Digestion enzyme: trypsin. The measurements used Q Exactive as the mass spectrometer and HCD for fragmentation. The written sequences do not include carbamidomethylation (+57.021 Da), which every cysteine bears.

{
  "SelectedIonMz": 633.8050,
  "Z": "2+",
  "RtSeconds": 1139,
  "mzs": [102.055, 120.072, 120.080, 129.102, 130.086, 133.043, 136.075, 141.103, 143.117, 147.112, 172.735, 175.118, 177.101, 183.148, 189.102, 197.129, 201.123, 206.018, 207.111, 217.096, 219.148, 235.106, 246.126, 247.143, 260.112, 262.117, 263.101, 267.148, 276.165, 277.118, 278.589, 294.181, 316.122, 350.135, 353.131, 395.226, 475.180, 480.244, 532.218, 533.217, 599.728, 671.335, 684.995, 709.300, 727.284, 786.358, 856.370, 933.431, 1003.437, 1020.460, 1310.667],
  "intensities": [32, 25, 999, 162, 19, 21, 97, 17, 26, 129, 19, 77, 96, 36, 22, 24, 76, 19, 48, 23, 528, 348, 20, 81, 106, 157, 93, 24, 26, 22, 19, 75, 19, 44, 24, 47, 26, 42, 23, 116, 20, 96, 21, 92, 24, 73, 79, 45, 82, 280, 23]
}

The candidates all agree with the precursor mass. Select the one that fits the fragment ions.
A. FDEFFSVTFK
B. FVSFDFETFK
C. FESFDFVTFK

It's B: FVSFDFETFK.

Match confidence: firm, 99%
Explained peaks: 120.08 -> imm(F), 219.15 -> a2, 235.11 -> internal-SF, 1020.46 -> y8, 129.10 -> y1-H2O, 147.11 -> y1, 671.34 -> y5, 263.10 -> internal-FD, 1003.44 -> y8-NH3, 247.14 -> b2, 294.18 -> y2, 786.36 -> y6, 207.11 -> internal-SF-CO, 395.23 -> y3, 933.43 -> y7, 350.14 -> internal-SFD, 102.06 -> imm(E), 217.10 -> internal-SF-H2O, 277.12 -> internal-FE, 130.09 -> y1-NH3